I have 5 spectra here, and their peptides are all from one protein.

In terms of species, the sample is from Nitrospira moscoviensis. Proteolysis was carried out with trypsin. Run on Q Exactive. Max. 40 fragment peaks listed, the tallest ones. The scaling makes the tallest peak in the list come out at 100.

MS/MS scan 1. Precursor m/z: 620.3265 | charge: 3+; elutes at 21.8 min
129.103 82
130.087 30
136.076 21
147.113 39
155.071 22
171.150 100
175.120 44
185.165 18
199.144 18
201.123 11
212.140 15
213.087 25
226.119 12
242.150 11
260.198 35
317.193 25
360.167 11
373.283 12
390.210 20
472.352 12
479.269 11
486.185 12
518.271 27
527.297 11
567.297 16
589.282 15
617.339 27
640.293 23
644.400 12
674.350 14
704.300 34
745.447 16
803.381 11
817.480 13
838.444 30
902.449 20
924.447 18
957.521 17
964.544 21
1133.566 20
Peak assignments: 129.103 = y1-H2O, 130.087 = y1-NH3, 147.113 = y1, 171.150 = a2, 199.144 = b2, 260.198 = y2, 373.283 = y3, 472.352 = y4, 479.269 = y9++, 486.185 = int PDTGD, 527.297 = b5, 644.400 = y6, 745.447 = y7, 838.444 = b8-CH4SO, 902.449 = b8, 957.521 = y9
Interpretation: VVGRDLM[Oxidation]DPDTGDVILK - confident

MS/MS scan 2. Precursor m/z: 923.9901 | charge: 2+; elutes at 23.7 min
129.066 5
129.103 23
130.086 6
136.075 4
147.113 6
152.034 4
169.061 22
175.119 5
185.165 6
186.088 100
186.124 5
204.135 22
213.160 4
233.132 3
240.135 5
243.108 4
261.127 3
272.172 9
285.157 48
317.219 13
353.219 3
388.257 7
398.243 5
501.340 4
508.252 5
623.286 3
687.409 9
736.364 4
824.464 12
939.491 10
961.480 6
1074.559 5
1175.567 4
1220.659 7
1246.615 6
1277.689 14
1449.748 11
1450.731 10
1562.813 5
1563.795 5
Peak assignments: 129.103 = y1-H2O, 130.086 = y1-NH3, 147.113 = y1, 169.061 = b2-NH3, 185.165 = int VL-CO, 186.088 = b2, 186.124 = y2-H2O, 204.135 = y2, 213.160 = int VL, 285.157 = b3, 317.219 = y3, 388.257 = y4, 398.243 = b4, 501.340 = y5, 687.409 = y7, 824.464 = y8, 939.491 = y9, 1220.659 = y12, 1277.689 = y13, 1449.748 = y15, 1562.813 = y16
Interpretation: GQVLGDGPAIDHGELALGK - confident

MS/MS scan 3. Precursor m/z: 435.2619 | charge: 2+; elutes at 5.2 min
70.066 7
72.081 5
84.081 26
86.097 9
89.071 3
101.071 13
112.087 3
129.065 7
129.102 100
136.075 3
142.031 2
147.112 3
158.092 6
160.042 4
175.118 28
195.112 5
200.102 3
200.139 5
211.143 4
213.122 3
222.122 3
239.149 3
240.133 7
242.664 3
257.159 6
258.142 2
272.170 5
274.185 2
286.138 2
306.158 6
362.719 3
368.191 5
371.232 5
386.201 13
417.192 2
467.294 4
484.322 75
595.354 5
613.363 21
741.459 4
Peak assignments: 70.066 = imm(P), 72.081 = imm(V), 84.081 = imm(K-NH3), 86.097 = imm(L/I), 101.071 = a2, 112.087 = imm(R-NH3), 129.065 = b2, 158.092 = y1-NH3, 175.118 = y1, 200.139 = int AK, 211.143 = int PL, 239.149 = b3-H2O, 240.133 = b3-NH3, 242.664 = y4++, 257.159 = b3, 258.142 = int KE, 274.185 = y2, 362.719 = y6-NH3++, 368.191 = b4-H2O, 371.232 = y6++, 386.201 = b4, 467.294 = y4-NH3, 484.322 = y4, 595.354 = y5-H2O, 613.363 = y5, 741.459 = y6
Interpretation: GAKEPLVR - confident

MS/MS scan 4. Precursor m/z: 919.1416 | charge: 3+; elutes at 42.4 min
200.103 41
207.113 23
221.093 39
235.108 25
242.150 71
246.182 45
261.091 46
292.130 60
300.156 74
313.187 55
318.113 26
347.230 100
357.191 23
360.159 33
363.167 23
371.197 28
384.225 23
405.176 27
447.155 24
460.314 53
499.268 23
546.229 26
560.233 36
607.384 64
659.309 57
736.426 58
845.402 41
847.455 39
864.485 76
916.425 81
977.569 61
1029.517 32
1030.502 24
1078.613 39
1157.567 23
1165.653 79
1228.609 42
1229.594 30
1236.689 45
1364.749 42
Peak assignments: 200.103 = int QA, 207.113 = int AY-CO, 221.093 = int YG, 235.108 = int AY, 242.150 = int LQ, 246.182 = y2, 261.091 = int EM, 292.130 = int AYG, 300.156 = b3, 313.187 = int ALQ, 318.113 = int GEM, 347.230 = y3, 357.191 = int VWA, 360.159 = int MEV, 363.167 = int QAY, 371.197 = int LQE, 384.225 = int ALQA, 405.176 = int QEF, 447.155 = int GEME, 460.314 = y4, 499.268 = int WALQ, 560.233 = b5, 607.384 = y5, 659.309 = b6, 736.426 = y6, 847.455 = y7-NH3, 864.485 = y7, 916.425 = b8, 977.569 = y8, 1029.517 = b9, 1078.613 = y9, 1157.567 = b10, 1165.653 = y10, 1228.609 = b11, 1236.689 = y11, 1364.749 = y13
Interpretation: LGEMEVWALQAYGAASTLQEFLTVK - confident

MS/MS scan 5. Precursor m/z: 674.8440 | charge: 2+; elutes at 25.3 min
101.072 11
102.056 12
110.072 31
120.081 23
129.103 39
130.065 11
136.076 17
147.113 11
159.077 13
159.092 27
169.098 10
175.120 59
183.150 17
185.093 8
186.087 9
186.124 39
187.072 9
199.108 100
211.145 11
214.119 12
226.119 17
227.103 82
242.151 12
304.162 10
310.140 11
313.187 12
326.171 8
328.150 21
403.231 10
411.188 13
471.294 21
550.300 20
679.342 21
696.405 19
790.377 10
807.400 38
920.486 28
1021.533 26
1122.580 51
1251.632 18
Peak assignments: 101.072 = imm(Q), 102.056 = imm(E), 120.081 = imm(F), 175.120 = y1, 199.108 = a2, 227.103 = b2, 242.151 = int LQ, 304.162 = y2, 310.140 = b3-H2O, 328.150 = b3, 403.231 = y3, 411.188 = b4-H2O, 550.300 = y4, 679.342 = y5, 790.377 = y6-NH3, 807.400 = y6, 920.486 = y7, 1021.533 = y8, 1122.580 = y9, 1251.632 = y10
Interpretation: PETTLQEFVER - confident

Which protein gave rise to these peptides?
DNA-directed RNA polymerase subunit beta (rpoB, A0A0K2GAJ6).

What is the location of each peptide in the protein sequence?
PETTLQEFVER (2-12), GAKEPLVR (265-272), GQVLGDGPAIDHGELALGK (788-806), VVGRDLMDPDTGDVILK (991-1007), LGEMEVWALQAYGAASTLQEFLTVK (1244-1268).

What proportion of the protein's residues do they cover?
The sequence coverage is 80 of 1318 residues, equal to 6%.